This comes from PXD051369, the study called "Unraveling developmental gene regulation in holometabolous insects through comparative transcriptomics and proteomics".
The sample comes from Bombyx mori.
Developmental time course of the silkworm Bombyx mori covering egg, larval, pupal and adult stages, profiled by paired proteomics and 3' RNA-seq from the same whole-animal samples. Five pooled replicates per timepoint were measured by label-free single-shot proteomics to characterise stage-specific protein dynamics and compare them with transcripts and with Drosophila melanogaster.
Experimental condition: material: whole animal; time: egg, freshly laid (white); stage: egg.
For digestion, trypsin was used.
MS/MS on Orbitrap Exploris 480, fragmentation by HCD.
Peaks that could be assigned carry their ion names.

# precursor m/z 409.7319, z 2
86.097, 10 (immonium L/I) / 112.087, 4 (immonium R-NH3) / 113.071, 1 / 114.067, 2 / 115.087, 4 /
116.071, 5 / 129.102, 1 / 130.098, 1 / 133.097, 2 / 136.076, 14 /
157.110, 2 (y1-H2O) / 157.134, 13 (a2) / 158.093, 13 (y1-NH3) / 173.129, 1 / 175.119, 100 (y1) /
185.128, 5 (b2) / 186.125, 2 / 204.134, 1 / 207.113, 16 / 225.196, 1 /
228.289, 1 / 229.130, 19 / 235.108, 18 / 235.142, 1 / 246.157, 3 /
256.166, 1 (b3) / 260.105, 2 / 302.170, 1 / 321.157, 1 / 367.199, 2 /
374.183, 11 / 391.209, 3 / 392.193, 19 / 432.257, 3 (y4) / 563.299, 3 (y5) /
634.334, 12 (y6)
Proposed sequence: AIAMSLGR 0.95
PTMs: none
Chemical formula: C34H63N11O10S
Precursor mass error: +1.5 ppm
Explained intensity: 56%
Cleavages seen: 4 of 7
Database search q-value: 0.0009
Protein match: 26S proteasome non-ATPase regulatory subunit 4 (778515, Q2F5X3)
Order not fixed by the main ion series: A1-I2, S5-G7